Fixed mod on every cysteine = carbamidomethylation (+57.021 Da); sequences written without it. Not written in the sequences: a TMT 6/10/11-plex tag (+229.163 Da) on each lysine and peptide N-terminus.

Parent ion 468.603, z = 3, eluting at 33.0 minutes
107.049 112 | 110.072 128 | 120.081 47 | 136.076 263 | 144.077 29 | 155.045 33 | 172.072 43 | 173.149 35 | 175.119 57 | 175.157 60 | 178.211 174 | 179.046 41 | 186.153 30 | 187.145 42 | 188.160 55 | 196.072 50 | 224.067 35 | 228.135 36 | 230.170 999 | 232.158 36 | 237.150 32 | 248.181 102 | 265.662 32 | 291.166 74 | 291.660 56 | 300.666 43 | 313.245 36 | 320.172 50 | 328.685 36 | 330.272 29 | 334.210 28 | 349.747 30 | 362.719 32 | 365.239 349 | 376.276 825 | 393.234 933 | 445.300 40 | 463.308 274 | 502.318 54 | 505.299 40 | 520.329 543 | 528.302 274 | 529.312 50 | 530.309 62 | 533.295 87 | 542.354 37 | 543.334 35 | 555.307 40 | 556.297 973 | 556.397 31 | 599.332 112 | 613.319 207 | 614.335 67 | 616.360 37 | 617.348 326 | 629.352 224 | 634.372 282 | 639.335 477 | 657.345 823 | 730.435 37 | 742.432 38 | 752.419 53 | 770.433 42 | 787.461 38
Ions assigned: 136.08 is immonium Y; 144.08 is internal-NG-CO; 172.07 is internal-NG; 228.14 is internal-LN; 230.17 is tag ion; 232.16 is y2^2; 365.24 is a1; 376.28 is y1; 393.23 is b1; 445.30 is y2-H2O; 463.31 is y2; 502.32 is y3-H2O; 520.33 is y3; 528.30 is a2; 556.30 is b2; 616.36 is y4-H2O; 617.35 is y4-NH3; 629.35 is a3; 634.37 is y4; 639.34 is b3-H2O; 657.35 is b3; 730.44 is y5-NH3; 742.43 is a4; 752.42 is b4-H2O; 770.43 is b4
Sequence: YYTLNGSK (0.99)
Modified residues: only the fixed ones | Formula: C59[13C]8H104N12[15N]2O18 | Monoisotopic mass: 1402.7862 Da | Matched intensity: 78% | Backbone bonds with an ion: 7 of 7 | Protein match: Very long-chain specific acyl-CoA dehydrogenase, mitochondrial (Acadvl, P50544) | Organism: Mus musculus | Measured neutral mass: 1402.787 Da

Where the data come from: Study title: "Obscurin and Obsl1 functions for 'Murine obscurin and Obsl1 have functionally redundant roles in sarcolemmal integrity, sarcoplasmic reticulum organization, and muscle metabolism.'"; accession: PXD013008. This one is from Mus musculus. The sample: run type: fraction series; material: soleus muscle. The proteins were cleaved with trypsin. Spectra were acquired by HCD fragmentation; the instrument was LTQ Orbitrap Elite.